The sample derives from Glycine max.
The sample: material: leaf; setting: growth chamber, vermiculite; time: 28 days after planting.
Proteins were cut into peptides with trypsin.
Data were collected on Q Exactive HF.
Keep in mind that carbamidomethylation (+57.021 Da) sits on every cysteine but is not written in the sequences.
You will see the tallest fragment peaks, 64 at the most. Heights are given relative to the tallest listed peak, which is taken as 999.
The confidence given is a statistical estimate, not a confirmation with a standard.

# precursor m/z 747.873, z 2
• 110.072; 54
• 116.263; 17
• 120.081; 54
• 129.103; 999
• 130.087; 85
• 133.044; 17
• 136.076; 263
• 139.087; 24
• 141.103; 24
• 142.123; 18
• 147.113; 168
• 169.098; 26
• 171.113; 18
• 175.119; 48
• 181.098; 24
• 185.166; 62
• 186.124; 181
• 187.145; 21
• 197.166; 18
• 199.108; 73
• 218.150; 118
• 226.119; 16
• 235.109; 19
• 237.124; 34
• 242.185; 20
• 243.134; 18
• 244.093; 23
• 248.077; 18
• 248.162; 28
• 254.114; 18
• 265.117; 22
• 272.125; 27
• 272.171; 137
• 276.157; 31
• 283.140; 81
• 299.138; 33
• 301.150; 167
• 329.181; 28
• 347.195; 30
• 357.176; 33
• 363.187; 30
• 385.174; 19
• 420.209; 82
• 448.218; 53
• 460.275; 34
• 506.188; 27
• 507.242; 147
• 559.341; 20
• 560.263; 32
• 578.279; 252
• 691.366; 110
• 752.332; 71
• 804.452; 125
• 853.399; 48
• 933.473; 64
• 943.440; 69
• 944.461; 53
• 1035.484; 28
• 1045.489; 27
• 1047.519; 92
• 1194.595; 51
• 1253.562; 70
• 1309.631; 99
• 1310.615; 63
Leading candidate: GKDFNELLASGSEK
Conf.: weak
Runners-up: GKDFNELIASGSEK - weak
These differ only by I and L, which have the same mass.
Observed mass: 1493.731 Da
Identified fragments under the best match: 147.113 [y1 +K]; 276.157 [y2 +E]; 363.187 [y3 +S]; 420.209 [y4 +G]; 507.242 [y5 +S]; 578.279 [y6 +A]; 691.366 [y7 +L]; 804.452 [y8 +L]; 933.473 [y9 +E]; 1047.519 [y10 +N]; 1194.595 [y11 +F]; 1309.631 [y12 +D]; 186.124 [b2 +GK]; 301.150 [b3 +D]; 448.218 [b4 +F]; 129.103 [y1-H2O]; 130.087 [y1-NH3]; 560.263 [y6-H2O]; 169.098 [b2-NH3]; 283.140 [b3-H2O]; 243.134 [int. EL]; 244.093 [int. NE]; 329.181 [int. LASG]; 357.176 [int. NEL]; 506.188 [int. DFNE]; 120.081 [immonium F]